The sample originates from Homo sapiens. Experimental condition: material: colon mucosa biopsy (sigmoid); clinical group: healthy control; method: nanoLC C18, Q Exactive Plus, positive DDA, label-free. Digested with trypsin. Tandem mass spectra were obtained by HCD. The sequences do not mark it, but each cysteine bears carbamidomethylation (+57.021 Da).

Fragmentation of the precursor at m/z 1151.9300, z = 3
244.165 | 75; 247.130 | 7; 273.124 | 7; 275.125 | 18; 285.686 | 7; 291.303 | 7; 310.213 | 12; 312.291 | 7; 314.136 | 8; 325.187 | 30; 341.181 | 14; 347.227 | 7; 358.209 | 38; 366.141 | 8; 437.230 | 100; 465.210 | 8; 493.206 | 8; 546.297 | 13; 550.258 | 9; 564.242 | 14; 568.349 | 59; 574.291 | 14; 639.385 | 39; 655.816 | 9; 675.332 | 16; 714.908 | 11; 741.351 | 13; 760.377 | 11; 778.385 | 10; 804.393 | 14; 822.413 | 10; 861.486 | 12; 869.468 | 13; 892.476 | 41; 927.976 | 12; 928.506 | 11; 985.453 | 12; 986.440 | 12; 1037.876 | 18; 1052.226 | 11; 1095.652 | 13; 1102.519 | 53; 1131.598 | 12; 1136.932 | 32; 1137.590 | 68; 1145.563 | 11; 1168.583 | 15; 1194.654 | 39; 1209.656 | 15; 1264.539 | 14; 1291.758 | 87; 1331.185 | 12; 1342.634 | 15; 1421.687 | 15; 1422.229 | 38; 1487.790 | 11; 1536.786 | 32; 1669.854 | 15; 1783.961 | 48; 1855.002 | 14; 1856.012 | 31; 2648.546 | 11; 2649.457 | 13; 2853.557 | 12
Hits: {"IWHHTFYNELRVAPEEHPTLLTEAPLNPK picked at isotope +1": "highly likely, 85%"}
Mods: none
Molecular formula: C160H238N42O44
Matched intensity: 35%
Cleavages seen: 12 of 28
Explained peaks:
244.165 → y2
325.187 → PLN internal
341.181 → y3-NH3
358.209 → y3
437.230 → b3
465.210 → EHPT internal
493.206 → PEEH internal
546.297 → a4
550.258 → b8++
568.349 → y5
574.291 → b4
639.385 → y6
675.332 → b5
804.393 → b6-H2O
822.413 → b6
869.468 → y8
985.453 → b7
1095.652 → y10